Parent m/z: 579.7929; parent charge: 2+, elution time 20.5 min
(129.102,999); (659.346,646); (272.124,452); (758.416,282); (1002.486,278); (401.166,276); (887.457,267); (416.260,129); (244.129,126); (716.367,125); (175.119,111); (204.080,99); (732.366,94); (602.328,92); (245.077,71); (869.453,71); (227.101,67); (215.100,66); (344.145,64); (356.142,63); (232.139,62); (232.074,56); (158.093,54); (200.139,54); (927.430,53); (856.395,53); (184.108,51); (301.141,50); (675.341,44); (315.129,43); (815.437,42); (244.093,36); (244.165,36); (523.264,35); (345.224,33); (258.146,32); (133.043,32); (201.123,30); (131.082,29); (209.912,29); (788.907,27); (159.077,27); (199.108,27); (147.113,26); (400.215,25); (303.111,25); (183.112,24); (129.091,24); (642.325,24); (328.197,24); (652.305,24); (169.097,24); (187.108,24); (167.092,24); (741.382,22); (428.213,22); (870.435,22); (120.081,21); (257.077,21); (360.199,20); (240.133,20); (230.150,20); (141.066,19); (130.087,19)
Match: (cam)-VDEVGGEALGR, 85%
Molecular formula: C47H79N15O19; Calculated mass: 1157.5677 Da; Mass error: +3.1 ppm; Share of listed intensity explained: 72%; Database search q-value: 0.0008; Neutral mass: 1157.571 Da
Fragment annotation: 129.102 a1, 158.093 y1-NH3, 175.119 y1, 232.139 y2, 244.093 int(GGE), 244.129 a2, 245.077 int(DE), 272.124 b2, 315.129 int(GGEA), 328.197 y3-NH3, 344.145 int(DEV), 345.224 y3, 401.166 b3, 416.260 y4, 602.328 y6, 642.325 y7-NH3, 659.346 y7, 741.382 y8-NH3, 758.416 y8, 869.453 y9-H2O, 870.435 y9-NH3, 887.457 y9, 1002.486 y10

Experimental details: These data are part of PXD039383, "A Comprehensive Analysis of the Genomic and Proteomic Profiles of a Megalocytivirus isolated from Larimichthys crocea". Origin (species): Megalocytivirus sp. The sample: strain: FD201807; material: supernatant of virus-infected cells; genome: OQ475017. Proteolysis was carried out with trypsin. The measurements used Q Exactive HF as the mass spectrometer and HCD for fragmentation.